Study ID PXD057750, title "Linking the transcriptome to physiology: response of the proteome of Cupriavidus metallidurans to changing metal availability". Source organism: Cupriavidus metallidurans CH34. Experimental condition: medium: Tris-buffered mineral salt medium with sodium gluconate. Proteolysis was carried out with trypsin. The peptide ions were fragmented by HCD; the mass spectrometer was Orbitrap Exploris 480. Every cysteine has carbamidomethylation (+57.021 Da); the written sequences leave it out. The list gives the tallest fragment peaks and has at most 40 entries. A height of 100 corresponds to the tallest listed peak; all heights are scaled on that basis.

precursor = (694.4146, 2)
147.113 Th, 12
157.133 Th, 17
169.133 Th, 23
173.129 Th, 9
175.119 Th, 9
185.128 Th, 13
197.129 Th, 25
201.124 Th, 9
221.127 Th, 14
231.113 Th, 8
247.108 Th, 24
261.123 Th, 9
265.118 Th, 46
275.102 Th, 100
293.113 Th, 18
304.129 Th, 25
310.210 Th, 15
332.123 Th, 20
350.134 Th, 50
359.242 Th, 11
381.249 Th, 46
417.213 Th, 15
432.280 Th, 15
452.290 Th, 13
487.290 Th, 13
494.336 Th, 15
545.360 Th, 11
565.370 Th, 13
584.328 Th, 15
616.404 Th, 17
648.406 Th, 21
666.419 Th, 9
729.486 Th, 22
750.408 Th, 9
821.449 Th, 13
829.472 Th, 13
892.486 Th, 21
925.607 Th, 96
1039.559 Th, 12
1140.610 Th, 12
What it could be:
#1 EYGIPVIAIATLK, probability 0.99
Mods: none
Chemical formula: C66H110N14O18
Calculated monoisotopic mass: 1386.8123 Da
Precursor error: +1.7 ppm
Bonds covered: 8 of 12
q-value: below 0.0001
Protein: Orotate phosphoribosyltransferase (pyrE, Q1LS40)
Location: 183-195
Observed mass: 1386.815 Da
Ion assignments: 275.102 is b2-18 | 925.607 is y9 | 350.134 is b3 | 381.249 is PVIA internal | 265.118 is a2 | 197.129 is PV internal | 169.133 is PV-28 internal | 729.486 is y7 | 332.123 is b3-18 | 293.113 is b2 | 616.404 is y6 | 157.133 is IA-28 internal | 494.336 is PVIAI internal | 310.210 is IPV internal | 432.280 is y4 | 565.370 is PVIAIA internal | 185.128 is IA internal | 147.113 is y1 | 545.360 is y5
Probably mixed in: FTTFAAYLDALR/2 at m/z 694.86, with 175.119 is y1 | 359.242 is y3 | 750.408 is y6 | 821.449 is y7 | 892.486 is y8 | 1039.559 is y9 | 1140.610 is y10